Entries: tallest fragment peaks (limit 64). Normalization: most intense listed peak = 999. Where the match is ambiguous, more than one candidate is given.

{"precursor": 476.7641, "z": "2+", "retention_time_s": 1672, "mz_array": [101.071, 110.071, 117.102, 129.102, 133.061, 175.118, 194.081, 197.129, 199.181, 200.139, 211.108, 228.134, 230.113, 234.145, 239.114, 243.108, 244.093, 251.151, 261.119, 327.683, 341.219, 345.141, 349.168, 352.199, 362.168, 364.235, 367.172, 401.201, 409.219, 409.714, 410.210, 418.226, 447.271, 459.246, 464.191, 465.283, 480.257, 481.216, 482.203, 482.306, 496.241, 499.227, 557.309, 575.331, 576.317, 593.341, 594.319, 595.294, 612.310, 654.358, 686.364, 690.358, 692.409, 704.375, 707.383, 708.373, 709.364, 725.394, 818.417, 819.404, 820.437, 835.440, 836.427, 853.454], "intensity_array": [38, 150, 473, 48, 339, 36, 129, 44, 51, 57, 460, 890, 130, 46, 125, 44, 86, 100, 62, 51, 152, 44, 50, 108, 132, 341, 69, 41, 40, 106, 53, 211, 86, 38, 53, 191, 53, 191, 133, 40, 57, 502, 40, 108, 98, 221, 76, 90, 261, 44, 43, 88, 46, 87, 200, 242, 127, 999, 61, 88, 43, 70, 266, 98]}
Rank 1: VQLLHTQN
Confidence: 99%
Next best: none close
Chemical formula: C41H69N13O13
Mass error: -0.1 ppm
Precursor neutral mass: 951.514 Da
Termini: one end was not made by the enzyme
Peak identities:
- y1, 133.061
- y2, 261.119
- y3, 362.168
- y4, 499.227
- y5, 612.310
- y6, 725.394
- y7, 853.454
- b2, 228.134
- b3, 341.219
- b6, 692.409
- y2-H2O, 243.108
- y2-NH3, 244.093
- y3-NH3, 345.141
- y4-H2O, 481.216
- y4-NH3, 482.203
- y6-H2O, 707.383
- y6-NH3, 708.373
- y7-H2O, 835.440
- y7-NH3, 836.427
- y7-H2O 2+, 418.226
- b2-NH3, 211.108
- a2, 200.139
- int TQ, 230.113
- int HT, 239.114
- int LH, 251.151
- int LHT, 352.199
- int LLH, 364.235
- int HTQ, 367.172
- int LLHT, 465.283
- int LHTQ, 480.257
- immonium Q, 101.071
- immonium H, 110.071

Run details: The sample was taken from Sus scrofa. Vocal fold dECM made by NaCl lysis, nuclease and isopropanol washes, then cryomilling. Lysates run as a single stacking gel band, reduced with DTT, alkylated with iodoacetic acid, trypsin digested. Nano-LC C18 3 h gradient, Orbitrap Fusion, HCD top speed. Enzymatic digestion was performed using trypsin. The instrument in this experiment was Orbitrap Fusion.